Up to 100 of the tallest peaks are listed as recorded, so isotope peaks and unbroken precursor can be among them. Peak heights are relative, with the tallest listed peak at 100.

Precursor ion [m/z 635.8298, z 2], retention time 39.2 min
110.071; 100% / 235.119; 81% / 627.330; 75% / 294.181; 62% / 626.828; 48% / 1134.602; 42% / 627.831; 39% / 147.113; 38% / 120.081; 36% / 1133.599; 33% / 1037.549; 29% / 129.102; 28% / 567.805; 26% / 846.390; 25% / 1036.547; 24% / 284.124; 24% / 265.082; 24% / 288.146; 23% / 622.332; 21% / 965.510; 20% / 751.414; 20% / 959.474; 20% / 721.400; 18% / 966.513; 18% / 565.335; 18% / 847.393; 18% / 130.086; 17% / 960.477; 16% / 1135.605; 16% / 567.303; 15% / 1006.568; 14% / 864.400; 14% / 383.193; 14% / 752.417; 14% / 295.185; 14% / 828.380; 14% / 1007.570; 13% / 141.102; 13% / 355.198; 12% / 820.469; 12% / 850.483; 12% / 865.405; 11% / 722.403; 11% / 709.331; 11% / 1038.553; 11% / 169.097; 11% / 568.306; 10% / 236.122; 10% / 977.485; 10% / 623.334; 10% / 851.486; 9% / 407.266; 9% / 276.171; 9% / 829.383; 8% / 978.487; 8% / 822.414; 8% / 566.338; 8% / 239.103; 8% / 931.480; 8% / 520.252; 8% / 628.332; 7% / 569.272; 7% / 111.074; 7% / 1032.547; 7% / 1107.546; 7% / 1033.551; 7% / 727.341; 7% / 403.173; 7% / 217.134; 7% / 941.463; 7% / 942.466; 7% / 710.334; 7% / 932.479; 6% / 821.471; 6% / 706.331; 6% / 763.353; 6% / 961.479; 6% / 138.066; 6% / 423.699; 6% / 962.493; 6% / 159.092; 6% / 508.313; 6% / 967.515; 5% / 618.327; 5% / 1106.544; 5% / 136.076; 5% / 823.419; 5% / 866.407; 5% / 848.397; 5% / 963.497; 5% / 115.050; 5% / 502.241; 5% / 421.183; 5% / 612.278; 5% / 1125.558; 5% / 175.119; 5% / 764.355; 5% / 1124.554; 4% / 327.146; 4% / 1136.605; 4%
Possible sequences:
#1 HPADVWGTIFK	secure, 99%
Elemental formula: C61H87N15O15
Theoretical neutral mass: 1269.6506 Da
Precursor error: -4.4 ppm
Matched intensity: 70%
Bonds covered: 10 of 10
Order not fixed by the main ion series: none
Marked peaks:
  147.113 y1
  294.181 y2
  407.266 y3
  508.313 y4
  565.335 y5
  751.414 y6
  850.483 y7
  965.510 y8
  1036.547 y9
  1133.599 y10
  567.303 y10(2+)
  235.119 b2
  421.183 b4
  520.252 b5
  706.331 b6
  763.353 b7
  864.400 b8
  977.485 b9
  1124.554 b10
  129.102 y1-H2O
  130.086 y1-NH3
  276.171 y2-H2O
  288.146 b3-H2O
  403.173 b4-H2O
  502.241 b5-H2O
  846.390 b8-H2O
  423.699 b8-H2O(2+)
  959.474 b9-H2O
  1106.544 b10-H2O
  626.828 p-H2O(2+)
  141.102 internal PA-CO
  169.097 internal PA
  284.124 internal PAD
  383.193 internal PADV
  569.272 internal PADVW
  110.071 immonium H
  120.081 immonium F
  159.092 immonium W
  111.074 immonium H isotope
  236.122 b2 isotope
  295.185 y2 isotope
  566.338 y5 isotope
  752.417 y6 isotope
  764.355 b7 isotope
  847.393 b8-H2O isotope
  848.397 b8-H2O 2nd isotope
  851.486 y7 isotope
  865.405 b8 isotope
  866.407 b8 2nd isotope
  960.477 b9-H2O isotope
  961.479 b9-H2O 2nd isotope
  966.513 y8 isotope
  967.515 y8 2nd isotope
  978.487 b9 isotope
  1037.549 y9 isotope
  1038.553 y9 2nd isotope
  1107.546 b10-H2O isotope
  1125.558 b10 isotope
  1134.602 y10 isotope
  1135.605 y10 2nd isotope
  1136.605 y10 3rd isotope

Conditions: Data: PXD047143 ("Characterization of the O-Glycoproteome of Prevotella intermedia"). Organism: Prevotella intermedia ATCC 25611 = DSM 20706. Recorded for this sample: strain: ATCC 25611. Enzyme used for proteolysis: trypsin. Recorded on Orbitrap Fusion Lumos.